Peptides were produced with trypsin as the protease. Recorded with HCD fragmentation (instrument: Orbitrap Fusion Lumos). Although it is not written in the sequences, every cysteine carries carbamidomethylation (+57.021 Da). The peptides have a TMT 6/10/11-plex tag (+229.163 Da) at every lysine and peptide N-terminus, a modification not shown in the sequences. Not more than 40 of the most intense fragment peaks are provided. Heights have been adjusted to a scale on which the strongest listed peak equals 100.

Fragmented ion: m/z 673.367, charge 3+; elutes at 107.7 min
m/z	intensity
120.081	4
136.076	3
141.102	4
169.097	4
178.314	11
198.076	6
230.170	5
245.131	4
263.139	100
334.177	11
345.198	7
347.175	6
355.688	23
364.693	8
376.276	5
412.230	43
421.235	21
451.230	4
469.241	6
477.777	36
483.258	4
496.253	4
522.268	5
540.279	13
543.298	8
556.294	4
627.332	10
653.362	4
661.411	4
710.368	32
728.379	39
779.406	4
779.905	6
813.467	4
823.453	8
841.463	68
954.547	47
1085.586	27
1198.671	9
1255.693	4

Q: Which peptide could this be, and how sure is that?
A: DPNATIIMLGTGTGIAPF
Confidence in the match: secure, 99%
Runners-up: none

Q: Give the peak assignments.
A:
- 120.081: imm F
- 141.102: int. AP-CO
- 169.097: int. AP
- 230.170: tag ion
- 245.131: int. IM
- 263.139: y2
- 334.177: y3
- 345.198: b1
- 556.294: b3
- 627.332: b4
- 710.368: b5-H2O
- 728.379: b5
- 813.467: a6
- 823.453: b6-H2O
- 841.463: b6
- 954.547: b7
- 1085.586: b8
- 1198.671: b9
- 1255.693: b10

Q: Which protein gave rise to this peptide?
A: Ferredoxin--NADP reductase, leaf isozyme 1, chloroplastic (LFNR1, Q9FKW6), residues 206 to 223; it is shared, with other genes numbering 4.

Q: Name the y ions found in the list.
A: y2 and y3.

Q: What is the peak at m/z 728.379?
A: m/z: 728.379 | Ion: b5 | Description: the first 5 residues (DPNAT), charge 1+

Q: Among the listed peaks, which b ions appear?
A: b1, b3, b4, b5, b6, b7, b8, b9 and b10.